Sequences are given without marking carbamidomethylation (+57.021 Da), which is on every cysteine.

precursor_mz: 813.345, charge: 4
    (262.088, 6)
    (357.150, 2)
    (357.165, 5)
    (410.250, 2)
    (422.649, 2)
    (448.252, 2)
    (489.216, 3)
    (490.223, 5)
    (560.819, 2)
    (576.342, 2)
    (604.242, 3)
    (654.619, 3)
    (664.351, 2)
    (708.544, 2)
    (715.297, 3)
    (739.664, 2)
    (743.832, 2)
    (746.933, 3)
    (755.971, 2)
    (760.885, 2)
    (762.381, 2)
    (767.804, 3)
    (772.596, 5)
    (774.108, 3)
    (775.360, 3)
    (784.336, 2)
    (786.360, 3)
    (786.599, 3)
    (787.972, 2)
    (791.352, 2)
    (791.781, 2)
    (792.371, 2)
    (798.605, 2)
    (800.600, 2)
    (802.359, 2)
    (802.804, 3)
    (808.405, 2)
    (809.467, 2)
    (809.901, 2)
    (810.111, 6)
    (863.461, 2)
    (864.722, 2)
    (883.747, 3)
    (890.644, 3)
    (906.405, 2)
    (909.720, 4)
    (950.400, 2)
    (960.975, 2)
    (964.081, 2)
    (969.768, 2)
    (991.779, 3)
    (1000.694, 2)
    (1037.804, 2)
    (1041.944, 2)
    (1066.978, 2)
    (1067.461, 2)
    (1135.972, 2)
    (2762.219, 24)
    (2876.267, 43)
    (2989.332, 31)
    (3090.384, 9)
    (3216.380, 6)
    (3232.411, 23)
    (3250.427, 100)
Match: CTINN(deam)GGCWHEERDGHAFSACVDKDSVK - 0.55 or another sequence or form - 0.45
Measured neutral mass: 3249.351 Da
Assignments: {"b2": 262.088, "b3-H2O": 357.165, "y4": 448.252, "b4": 489.216, "y5": 576.342, "b5": 604.242, "y14++": 760.885, "y17++": 960.975, "y24": 2762.219, "y25": 2876.267, "y26": 2989.332, "y27": 3090.384, "precursor": 3250.427}

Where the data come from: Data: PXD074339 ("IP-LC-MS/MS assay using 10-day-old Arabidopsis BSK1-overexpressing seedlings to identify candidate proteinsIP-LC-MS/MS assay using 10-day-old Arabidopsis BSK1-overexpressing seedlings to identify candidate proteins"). Species of origin: Arabidopsis thaliana. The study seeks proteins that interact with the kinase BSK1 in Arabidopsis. Seedling proteins extracted in sucrose/Tris buffer, anti-GFP magnetic bead immunoprecipitation, DTT reduction, iodoacetamide alkylation, trypsin digestion; Easy-nLC 1200 coupled to timsTOF Pro LC-MS/MS. Experimental condition: material: seedlings; time: 10 days; extract: anti-GFP immunoprecipitation. The digesting enzyme was trypsin. Acquisition: CID on timsTOF Pro.